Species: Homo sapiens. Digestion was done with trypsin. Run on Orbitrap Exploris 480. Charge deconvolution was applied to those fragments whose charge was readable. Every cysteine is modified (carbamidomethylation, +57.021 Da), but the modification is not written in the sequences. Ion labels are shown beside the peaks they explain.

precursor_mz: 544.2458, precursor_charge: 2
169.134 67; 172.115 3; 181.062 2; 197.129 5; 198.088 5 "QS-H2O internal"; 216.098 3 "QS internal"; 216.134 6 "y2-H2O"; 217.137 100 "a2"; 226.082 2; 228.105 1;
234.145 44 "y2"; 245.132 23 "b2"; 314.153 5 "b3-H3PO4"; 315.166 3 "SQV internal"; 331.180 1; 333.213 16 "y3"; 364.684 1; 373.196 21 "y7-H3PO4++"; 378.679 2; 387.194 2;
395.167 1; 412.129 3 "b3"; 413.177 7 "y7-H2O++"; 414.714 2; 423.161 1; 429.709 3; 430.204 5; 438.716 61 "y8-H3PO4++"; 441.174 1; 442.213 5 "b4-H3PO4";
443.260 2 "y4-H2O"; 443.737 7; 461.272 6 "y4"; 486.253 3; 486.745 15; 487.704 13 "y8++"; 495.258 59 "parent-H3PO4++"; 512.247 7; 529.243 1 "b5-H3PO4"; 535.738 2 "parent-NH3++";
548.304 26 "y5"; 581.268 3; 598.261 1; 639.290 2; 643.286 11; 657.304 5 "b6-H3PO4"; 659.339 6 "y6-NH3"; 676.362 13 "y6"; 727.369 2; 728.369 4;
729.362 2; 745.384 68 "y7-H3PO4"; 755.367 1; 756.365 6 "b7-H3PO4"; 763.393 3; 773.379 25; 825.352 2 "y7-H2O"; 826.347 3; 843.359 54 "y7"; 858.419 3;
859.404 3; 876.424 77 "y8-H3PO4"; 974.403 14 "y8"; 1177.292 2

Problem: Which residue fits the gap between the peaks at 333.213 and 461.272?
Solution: The residue mass of glutamine (Q) is 128.059, which matches the gap of 128.059.

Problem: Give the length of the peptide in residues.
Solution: The peptide has 9 residues.

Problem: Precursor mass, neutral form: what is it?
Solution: With 1.00728 as the proton mass, (m/z − 1.00728) × 2 = 1086.477 Da.

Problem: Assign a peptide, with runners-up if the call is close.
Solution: IMS(+79.97)QSQVSK, probability 99%